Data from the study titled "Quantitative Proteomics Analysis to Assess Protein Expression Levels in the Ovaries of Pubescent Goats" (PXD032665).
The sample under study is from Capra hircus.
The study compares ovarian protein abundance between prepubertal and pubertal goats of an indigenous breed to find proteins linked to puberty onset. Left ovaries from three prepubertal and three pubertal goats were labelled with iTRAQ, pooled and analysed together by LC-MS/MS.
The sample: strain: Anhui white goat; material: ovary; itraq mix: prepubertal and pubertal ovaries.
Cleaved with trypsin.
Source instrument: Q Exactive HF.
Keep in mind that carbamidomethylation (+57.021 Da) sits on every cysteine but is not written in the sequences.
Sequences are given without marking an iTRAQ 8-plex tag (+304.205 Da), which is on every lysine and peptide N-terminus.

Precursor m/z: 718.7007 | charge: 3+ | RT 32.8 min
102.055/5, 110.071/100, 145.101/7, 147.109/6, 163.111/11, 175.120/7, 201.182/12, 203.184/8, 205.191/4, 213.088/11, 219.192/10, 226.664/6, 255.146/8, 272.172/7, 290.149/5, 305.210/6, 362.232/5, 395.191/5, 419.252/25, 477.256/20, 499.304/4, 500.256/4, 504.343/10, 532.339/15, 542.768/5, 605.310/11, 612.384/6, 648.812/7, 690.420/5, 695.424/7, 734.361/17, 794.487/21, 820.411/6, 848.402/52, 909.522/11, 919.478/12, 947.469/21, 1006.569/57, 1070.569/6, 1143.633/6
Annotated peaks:
m/z 175.12: y(1) +R
m/z 272.17: y(2) +P
m/z 499.30: y(4) +VQ
m/z 612.38: y(5) +L
m/z 1070.57: y(9)
m/z 362.23: b(1) +G
m/z 477.26: b(2) +D
m/z 605.31: b(3) +Q
m/z 734.36: b(4) +E
m/z 848.40: b(5) +N
m/z 947.47: b(6) +V
m/z 542.77: b(7)++ +H
m/z 648.81: b(9)++ +PD
m/z 255.15: y(2)-NH3
m/z 695.42: y(6)-CH4SO
m/z 794.49: y(7)-CH4SO
m/z 1006.57: y(9)-CH4SO
m/z 820.41: a(5)
m/z 919.48: a(6)
m/z 213.09: internal PD
m/z 102.06: immonium E
m/z 110.07: immonium H
m/z 305.21: intact tag
Best hit: GDQENVHPDVM[Oxidation]LVQPR
Probability correct: 99%
Elemental formula: C84[13C]7H148N27[15N]O30S | Intensity explained: 73% | Backbone bonds with an ion: 12 of 15 | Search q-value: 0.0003 | Source protein: Importin subunit beta-1 (KPNB1, A0A452ENC7) | Taxon: Capra hircus | Precursor neutral mass: 2153.080 Da